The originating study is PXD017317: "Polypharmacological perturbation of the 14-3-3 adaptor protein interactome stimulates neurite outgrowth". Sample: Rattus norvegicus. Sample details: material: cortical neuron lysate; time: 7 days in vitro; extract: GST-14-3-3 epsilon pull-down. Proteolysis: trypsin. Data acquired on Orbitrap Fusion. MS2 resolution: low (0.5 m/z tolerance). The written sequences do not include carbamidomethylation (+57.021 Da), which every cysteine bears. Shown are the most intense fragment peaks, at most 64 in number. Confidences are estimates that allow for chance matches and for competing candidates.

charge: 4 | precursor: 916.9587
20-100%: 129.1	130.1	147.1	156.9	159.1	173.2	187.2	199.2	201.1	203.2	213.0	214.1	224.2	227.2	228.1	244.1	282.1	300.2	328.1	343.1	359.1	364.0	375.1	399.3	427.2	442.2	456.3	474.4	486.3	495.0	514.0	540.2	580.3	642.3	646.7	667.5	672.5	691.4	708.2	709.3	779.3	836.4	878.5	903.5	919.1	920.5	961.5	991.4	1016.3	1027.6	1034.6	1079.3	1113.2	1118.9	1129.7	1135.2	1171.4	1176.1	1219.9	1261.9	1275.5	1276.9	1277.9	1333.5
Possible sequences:
* VSIVGWMVQLPDDPEHPDIFQLNNPDKGNVYK (0.90)
PTMs: none | Theoretical neutral mass: 3663.8032 Da | Error: +0.7 ppm | Explained intensity: 31% | Precursor neutral mass: 3663.806 Da
Peaks accounted for:
- y1-H2O, 129.1
- y1, 147.1
- immonium W, 159.1
- b2, 187.2
- b3, 300.2
- b4, 399.3
- b5, 456.3
- y5, 580.3
- b6, 642.3
- y6, 708.2
- y8-NH3, 903.5
- y8, 920.5
- y9, 1034.6
- y19 2+, 1113.2
- y11, 1261.9
- y22 2+, 1276.9
- y23 2+, 1333.5